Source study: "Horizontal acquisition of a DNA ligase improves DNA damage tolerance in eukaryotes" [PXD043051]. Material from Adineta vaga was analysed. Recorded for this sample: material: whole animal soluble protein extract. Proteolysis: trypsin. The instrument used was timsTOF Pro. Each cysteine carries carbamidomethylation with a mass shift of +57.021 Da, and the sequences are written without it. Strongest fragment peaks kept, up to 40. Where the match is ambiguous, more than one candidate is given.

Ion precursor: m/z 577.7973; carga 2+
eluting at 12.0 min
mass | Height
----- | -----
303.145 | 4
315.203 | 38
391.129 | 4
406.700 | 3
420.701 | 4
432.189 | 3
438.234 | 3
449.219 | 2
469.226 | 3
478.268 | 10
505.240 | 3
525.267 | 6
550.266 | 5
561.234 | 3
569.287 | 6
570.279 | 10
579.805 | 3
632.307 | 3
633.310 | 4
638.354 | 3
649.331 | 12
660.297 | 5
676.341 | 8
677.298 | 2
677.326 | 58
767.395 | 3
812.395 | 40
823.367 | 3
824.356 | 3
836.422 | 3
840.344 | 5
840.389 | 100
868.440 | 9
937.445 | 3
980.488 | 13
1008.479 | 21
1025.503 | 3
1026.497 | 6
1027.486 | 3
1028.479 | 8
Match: YREEVYPAK
Confidence: firm, 99%
PTMs: none
Formula: C53H79N13O16
Monoisotopic mass: 1153.5768 Da
Share of listed intensity explained: 77%
Backbone bonds with an ion: 5 of 8
Observed mass: 1153.580 Da
Residues the ladder does not order: Y1-E3, E4-V5
Fragment annotation: 315.203: y3; 478.268: y4; 449.219: b3; 677.326: b5; 840.389: b6; 420.701: b6 2+; 937.445: b7; 469.226: b7 2+; 1008.479: b8; 303.145: b2-NH3; 432.189: b3-NH3; 561.234: b4-NH3; 660.297: b5-NH3; 823.367: b6-NH3; 649.331: a5; 812.395: a6; 980.488: a8; 569.287: parent-NH3 2+